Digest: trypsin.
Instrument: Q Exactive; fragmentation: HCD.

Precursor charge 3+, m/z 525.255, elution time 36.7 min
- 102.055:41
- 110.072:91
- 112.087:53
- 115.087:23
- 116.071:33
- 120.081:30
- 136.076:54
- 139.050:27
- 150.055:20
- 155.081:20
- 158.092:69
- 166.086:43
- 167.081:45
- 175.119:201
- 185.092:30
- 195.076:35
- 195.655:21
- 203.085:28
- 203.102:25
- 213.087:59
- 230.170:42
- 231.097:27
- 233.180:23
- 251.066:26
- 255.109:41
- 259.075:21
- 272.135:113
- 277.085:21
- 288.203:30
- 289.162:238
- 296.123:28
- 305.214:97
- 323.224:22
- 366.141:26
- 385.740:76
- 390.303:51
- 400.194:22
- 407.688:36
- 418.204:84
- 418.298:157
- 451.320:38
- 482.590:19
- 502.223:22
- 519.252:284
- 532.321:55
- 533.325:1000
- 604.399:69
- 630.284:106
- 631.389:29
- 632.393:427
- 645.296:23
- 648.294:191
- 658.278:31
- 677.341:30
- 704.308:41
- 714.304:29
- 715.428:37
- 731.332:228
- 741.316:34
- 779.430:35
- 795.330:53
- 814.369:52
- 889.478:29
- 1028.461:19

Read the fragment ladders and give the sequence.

The precursor m/z of 525.255 at charge 3+ translates to a neutral mass of 1572.743 Da.

y series | from C-terminus | start H2O + H+ (19.018):
y1 175.119: +156.101 = R
y2 289.162: +114.043 = N
y3 418.204: +129.042 = E
y4 519.252: +101.048 = T
y5 648.294: +129.042 = E
y6 795.330: +147.036 = M(+15.99)
MH+ - last y ion: 778.42 = an open gap

With a proton (1.007) as the starting point, the b ladder from the N-terminus reads:
b1 418.298: +417.291 = L/I with the terminal +304.21
b2 533.325: +115.027 = D
b3 632.393: +99.068 = V
b4 779.430: +147.037 = M(+15.99)

The match is (+304.21)-LDVM(+15.99)M(+15.99)ETENR (calculated mass 1572.745 Da). The mass differences alone cannot distinguish L from I.

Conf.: 99%
Explained peaks: 175.119 -> y1 +R; 289.162 -> y2 +N; 418.204 -> y3 +E; 519.252 -> y4 +T; 648.294 -> y5 +E; 795.330 -> y6 +M(+15.99); 418.298 -> b1 +(+304.21)-L; 533.325 -> b2 +D; 632.393 -> b3 +V; 779.430 -> b4 +M(+15.99); 158.092 -> y1-NH3; 272.135 -> y2-NH3; 400.194 -> y3-H2O; 502.223 -> y4-NH3; 630.284 -> y5-H2O; 731.332 -> y6-CH4SO; 715.428 -> b4-CH4SO; 390.303 -> a1; 604.399 -> a3; 203.102 -> int. ET-CO; 213.087 -> int. ET-H2O; 231.097 -> int. ET; 259.075 -> int. M(+15.99)E-H2O; 277.085 -> int. M(+15.99)E; 102.055 -> imm(E); 112.087 -> imm(R-NH3); 305.214 -> intact tag